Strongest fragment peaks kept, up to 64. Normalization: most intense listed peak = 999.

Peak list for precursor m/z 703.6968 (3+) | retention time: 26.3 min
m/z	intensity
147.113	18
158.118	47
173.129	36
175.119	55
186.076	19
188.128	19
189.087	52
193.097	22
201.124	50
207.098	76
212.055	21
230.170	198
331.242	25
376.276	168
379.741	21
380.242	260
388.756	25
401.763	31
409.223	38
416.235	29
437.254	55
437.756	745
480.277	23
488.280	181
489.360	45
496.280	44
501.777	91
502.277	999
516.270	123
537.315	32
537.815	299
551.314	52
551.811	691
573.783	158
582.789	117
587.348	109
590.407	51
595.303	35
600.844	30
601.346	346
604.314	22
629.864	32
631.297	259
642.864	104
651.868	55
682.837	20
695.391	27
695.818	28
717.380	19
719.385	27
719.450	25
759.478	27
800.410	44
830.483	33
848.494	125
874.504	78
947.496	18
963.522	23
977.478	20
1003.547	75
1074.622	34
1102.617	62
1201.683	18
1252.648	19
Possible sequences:
1. [+229.1629]-GETSGRVDDN[+0.9840]EETIK[+229.1629] [0.99]
Modifications: a TMT 6/10/11-plex tag on the N-terminus, deamidation on N10 and a TMT 6/10/11-plex tag on K15
Chemical formula: C81[13C]8H147N21[15N]2O35
Calculated monoisotopic mass: 2108.0639 Da
Share of listed intensity explained: 21%
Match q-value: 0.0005
Protein: Adenylate kinase isoenzyme 1 (Ak1, Q9R0Y5)
Position in protein: 133-147
Taxon: Mus musculus
Measured neutral mass: 2108.069 Da
Residues the ladder does not order: G1-E2, T3-S4, G5-R6, V7-D8
Peaks accounted for:
147.113	18	?
158.118	47	?
173.129	36	?
175.119	55	?
186.076	19	?
188.128	19	?
189.087	52	?
193.097	22	?
201.124	50	?
207.098	76	?
212.055	21	?
230.170	198	tag ion
331.242	25	?
376.276	168	y(1)
379.741	21	?
380.242	260	?
388.756	25	?
401.763	31	?
409.223	38	b(6)++
416.235	29	b(2)
437.254	55	?
437.756	745	?
480.277	23	?
488.280	181	?
489.360	45	y(2)
496.280	44	?
501.777	91	?
502.277	999	?
516.270	123	b(8)++
537.315	32	?
537.815	299	?
551.314	52	?
551.811	691	?
573.783	158	b(9)++
582.789	117	?
587.348	109	?
590.407	51	y(3)
595.303	35	?
600.844	30	?
601.346	346	?
604.314	22	b(4)
629.864	32	?
631.297	259	b(10)++
642.864	104	?
651.868	55	?
682.837	20	?
695.391	27	?
695.818	28	b(11)++
717.380	19	?
719.385	27	?
719.450	25	y(4)
759.478	27	?
800.410	44	b(6)-NH3
830.483	33	y(5)-H2O
848.494	125	y(5)
874.504	78	?
947.496	18	?
963.522	23	y(6)
977.478	20	?
1003.547	75	?
1074.622	34	?
1102.617	62	?
1201.683	18	?
1252.648	19	?

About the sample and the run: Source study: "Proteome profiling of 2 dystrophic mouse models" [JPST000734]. Sample: Mus musculus. Protein digestion was performed with trypsin. Peptides were fragmented with HCD and the spectra were recorded on Q Exactive.